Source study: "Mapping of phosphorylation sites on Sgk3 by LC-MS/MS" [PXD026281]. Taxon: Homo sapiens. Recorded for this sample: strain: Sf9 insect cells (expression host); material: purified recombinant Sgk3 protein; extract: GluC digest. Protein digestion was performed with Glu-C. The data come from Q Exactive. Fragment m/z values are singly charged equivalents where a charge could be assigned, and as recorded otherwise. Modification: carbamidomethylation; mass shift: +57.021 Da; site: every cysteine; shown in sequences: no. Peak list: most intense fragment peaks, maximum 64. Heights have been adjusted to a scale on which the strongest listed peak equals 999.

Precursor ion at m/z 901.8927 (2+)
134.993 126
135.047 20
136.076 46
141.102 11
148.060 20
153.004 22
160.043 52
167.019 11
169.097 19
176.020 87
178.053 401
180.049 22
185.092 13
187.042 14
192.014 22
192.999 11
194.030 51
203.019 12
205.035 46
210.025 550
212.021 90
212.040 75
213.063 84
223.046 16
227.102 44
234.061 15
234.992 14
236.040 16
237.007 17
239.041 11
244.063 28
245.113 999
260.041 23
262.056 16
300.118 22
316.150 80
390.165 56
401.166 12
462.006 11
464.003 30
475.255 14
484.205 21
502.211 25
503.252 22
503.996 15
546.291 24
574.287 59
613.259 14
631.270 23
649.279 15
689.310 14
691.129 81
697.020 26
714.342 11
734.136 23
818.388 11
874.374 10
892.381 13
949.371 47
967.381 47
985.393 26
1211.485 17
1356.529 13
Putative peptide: DTTTTFCGTPEYLAPE
ID confidence: 90%
Competing matches: none found
Mods: only the fixed ones
Mass error: -0.4 ppm
Matched intensity: 40%
Bond coverage: 5 of 15
Peak identities: 148.060 y(1)+, 245.113 y(2)+, 316.150 y(3)+, 818.388 y(7)+, 985.393 b(9)+, 1211.485 b(11)+, 227.102 y(2)-H2O+, 574.287 y(5)-H2O+, 300.118 b(3)-H2O+, 401.166 b(4)-H2O+, 502.211 b(5)-H2O+, 649.279 b(6)-H2O+, 967.381 b(9)-H2O+, 1356.529 b(12)-H2O+, 390.165 int. PEY, 503.252 int. PEYL, 136.076 Imm-Y